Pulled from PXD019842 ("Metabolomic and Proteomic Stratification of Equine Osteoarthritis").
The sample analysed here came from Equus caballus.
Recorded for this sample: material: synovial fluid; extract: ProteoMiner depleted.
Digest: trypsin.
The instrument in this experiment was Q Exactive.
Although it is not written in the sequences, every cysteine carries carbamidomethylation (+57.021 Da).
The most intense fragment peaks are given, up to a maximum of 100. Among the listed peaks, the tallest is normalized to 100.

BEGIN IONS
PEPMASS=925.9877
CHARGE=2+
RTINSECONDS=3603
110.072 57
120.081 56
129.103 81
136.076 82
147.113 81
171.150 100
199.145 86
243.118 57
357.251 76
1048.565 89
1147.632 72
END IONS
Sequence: VVGSDM(+15.99)VVTVEFTNPLK
Assignment confidence: good
Formula: C82H135N19O27S | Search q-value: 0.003 | From protein: Coagulation factor XIII A chain (F13A1, F6UZI2) | Species: Equus caballus | Observed mass: 1849.961 Da | Residues the ladder does not order: G3-V7, T9-N14, P15-L16
Assignments:
ion	m/z
immonium F	120.081
y1-H2O	129.103
y1	147.113
a2	171.150
b2	199.145
y3	357.251
y9	1048.565
y10	1147.632